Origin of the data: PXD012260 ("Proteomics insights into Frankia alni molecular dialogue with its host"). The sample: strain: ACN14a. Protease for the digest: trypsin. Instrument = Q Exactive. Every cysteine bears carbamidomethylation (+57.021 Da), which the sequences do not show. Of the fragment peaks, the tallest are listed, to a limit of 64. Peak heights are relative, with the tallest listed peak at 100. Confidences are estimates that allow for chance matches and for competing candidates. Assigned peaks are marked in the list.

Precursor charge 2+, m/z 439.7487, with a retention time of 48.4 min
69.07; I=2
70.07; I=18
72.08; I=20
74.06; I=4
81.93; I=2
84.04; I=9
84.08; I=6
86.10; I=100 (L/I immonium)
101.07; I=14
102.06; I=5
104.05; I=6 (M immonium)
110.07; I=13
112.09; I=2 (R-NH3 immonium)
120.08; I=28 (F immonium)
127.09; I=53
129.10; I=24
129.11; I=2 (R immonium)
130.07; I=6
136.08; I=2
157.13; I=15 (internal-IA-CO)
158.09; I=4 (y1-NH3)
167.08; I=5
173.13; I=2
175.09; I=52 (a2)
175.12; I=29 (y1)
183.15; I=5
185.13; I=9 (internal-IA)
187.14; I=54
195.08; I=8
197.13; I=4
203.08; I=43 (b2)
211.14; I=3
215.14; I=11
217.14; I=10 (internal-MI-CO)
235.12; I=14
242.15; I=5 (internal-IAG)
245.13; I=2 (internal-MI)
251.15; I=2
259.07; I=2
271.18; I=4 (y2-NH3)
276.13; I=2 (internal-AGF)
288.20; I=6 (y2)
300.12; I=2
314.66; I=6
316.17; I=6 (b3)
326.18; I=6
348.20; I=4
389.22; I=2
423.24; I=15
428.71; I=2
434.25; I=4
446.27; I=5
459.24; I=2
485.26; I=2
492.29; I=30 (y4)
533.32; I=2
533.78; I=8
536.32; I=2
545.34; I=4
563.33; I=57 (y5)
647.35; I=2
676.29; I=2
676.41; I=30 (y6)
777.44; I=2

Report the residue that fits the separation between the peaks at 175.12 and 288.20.
The peaks are 113.08 apart, matching leucine or isoleucine (L/I) with residue mass 113.08.

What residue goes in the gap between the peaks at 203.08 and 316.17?
A difference of 113.09 is observed; it matches leucine or isoleucine (L/I), residue mass 113.08.

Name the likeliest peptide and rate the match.
* AMIAGFLR (confident)

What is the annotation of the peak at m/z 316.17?
The ion at m/z 316.17 is b3, corresponding to the first 3 residues (AMI), charge 1+.

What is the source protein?
TetR family transcriptional regulator (FRAAL1955, Q0RPC8), residues 79 to 86.